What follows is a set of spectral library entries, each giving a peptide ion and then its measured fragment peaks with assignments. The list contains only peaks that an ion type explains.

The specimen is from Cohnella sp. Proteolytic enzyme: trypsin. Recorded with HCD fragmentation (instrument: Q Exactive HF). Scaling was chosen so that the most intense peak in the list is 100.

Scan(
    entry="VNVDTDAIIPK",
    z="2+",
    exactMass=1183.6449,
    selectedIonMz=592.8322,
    peak_mz=[129.102, 130.086, 147.114, 186.123, 197.092, 214.119, 226.155, 244.165, 313.187, 357.251, 401.204, 403.146, 541.373, 757.445, 872.476, 971.550, 1085.568],
    abundance=[49.0, 22.1, 26.7, 28.9, 19.0, 100.0, 7.1, 70.6, 6.5, 16.0, 8.0, 9.0, 6.8, 17.1, 38.2, 28.0, 6.4],
    ann=["y1-H2O", "y1-NH3", "y1", "a2", "b2-NH3", "b2", "y2-H2O", "y2", "b3", "y3", "internal TDAI", "internal DTDA", "y5", "y7", "y8", "y9", "y10"]
)
Estimated confidence: secure, 99%

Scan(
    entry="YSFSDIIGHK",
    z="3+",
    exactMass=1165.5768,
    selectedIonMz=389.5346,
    peak_mz=[110.072, 120.081, 129.103, 130.087, 136.076, 147.113, 195.088, 201.124, 207.113, 223.109, 227.643, 229.119, 235.108, 251.103, 266.161, 284.175, 308.173, 323.182, 332.126, 341.194, 350.134, 380.160, 385.216, 437.167, 454.279, 567.362, 582.218, 600.226, 682.392, 751.408, 769.421],
    abundance=[7.8, 42.0, 7.2, 4.6, 100.0, 8.4, 14.1, 18.1, 48.7, 12.1, 4.3, 4.7, 16.0, 4.5, 3.0, 6.8, 4.8, 2.8, 3.6, 23.9, 5.0, 4.2, 3.8, 3.7, 22.1, 6.6, 2.9, 2.8, 8.1, 2.5, 27.0],
    ann=["immonium H", "immonium F", "y1-H2O", "y1-NH3", "immonium Y", "y1", "internal GH", "internal DI-CO", "internal SF-CO", "a2", "y4++", "internal DI", "internal SF", "b2", "y2-H2O", "y2", "internal IGH", "y3-H2O", "internal FSD-H2O", "y3", "internal FSD", "b3-H2O", "y7++", "internal SFSD", "y4", "y5", "b5-H2O", "b5", "y6", "y7-H2O", "y7"]
)
Estimated confidence: secure, 99%

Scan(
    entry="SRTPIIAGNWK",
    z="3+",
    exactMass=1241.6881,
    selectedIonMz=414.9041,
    peak_mz=[129.102, 130.087, 147.113, 159.092, 221.625, 243.110, 333.192, 345.188, 504.257, 527.332, 555.326, 575.292, 668.404, 688.375],
    abundance=[86.7, 14.3, 26.2, 21.1, 12.6, 12.5, 14.2, 35.2, 36.6, 34.9, 100.0, 74.3, 12.2, 28.7],
    ann=["y1-H2O", "y1-NH3", "y1", "immonium W", "b4++", "internal AGN", "y2", "b3", "y4", "a5", "b5", "y5", "b6", "y6"]
)
Estimated confidence: secure, 99%